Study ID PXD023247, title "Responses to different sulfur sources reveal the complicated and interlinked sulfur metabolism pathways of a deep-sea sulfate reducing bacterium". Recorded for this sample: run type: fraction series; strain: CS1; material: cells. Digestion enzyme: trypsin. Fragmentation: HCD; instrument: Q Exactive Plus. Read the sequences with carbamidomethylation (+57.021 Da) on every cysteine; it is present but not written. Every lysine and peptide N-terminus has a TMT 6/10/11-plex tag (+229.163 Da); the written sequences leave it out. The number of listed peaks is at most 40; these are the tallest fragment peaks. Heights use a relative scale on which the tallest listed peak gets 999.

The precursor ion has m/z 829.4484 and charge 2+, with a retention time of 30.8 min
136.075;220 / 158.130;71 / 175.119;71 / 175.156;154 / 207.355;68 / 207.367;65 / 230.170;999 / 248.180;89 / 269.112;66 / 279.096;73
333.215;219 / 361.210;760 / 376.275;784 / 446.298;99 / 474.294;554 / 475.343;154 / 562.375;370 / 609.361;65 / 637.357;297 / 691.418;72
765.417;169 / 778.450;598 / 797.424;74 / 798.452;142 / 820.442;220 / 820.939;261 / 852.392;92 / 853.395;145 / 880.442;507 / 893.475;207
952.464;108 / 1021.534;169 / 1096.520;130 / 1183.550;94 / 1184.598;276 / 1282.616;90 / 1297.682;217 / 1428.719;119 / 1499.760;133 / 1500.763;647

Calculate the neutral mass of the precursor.
1656.882 Da, obtained as 2 × (m/z − 1.00728).

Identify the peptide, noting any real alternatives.
MLYQDSESVK (99%)

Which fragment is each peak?
imm Y 136.075; tag ion 230.170; a1 333.215; b1 361.210; y1 376.275; a2 446.298; b2 474.294; y2 475.343; y3 562.375; a3 609.361; b3 637.357; y4 691.418; b4 765.417; y5 778.450; parent-H2O^2 820.442; parent-NH3^2 820.939; b5 880.442; y6 893.475; y7 1021.534; b7 1096.520; b8 1183.550; y8 1184.598; b9 1282.616; y9 1297.682

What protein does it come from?
HAMP domain-containing protein (E8L03_12590, A0ABX6NGG2), residues 64 to 73; it is shared, with other genes numbering 1.

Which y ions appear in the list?
y1, y2, y3, y4, y5, y6, y7, y8 and y9.

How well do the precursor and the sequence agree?
Against the calculated m/z of 829.4472, the error is +1.4 ppm.